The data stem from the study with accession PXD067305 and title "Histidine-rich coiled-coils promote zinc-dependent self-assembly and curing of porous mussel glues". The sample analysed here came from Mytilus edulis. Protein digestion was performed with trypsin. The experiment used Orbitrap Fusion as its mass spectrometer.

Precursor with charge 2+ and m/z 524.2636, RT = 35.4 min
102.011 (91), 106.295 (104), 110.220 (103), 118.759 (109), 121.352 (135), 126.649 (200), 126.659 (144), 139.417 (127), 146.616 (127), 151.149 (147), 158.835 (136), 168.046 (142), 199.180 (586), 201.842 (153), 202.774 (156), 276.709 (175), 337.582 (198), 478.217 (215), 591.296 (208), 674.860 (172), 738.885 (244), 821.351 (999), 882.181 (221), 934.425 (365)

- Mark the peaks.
  y4 at 478.217; y5 at 591.296; y7 at 821.351; y8 at 934.425; a2 at 199.180

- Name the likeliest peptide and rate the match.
  IIDDLSDEK
Probability: 0.95

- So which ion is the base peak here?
  Peak at m/z 821.351, assigned y7: the last 7 residues (DDLSDEK), charge 1+.

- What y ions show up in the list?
  y4, y5, y7 and y8.

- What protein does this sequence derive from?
  Uncharacterized protein (MEDL_49925, A0A8S3TVE5), residues 141 to 149.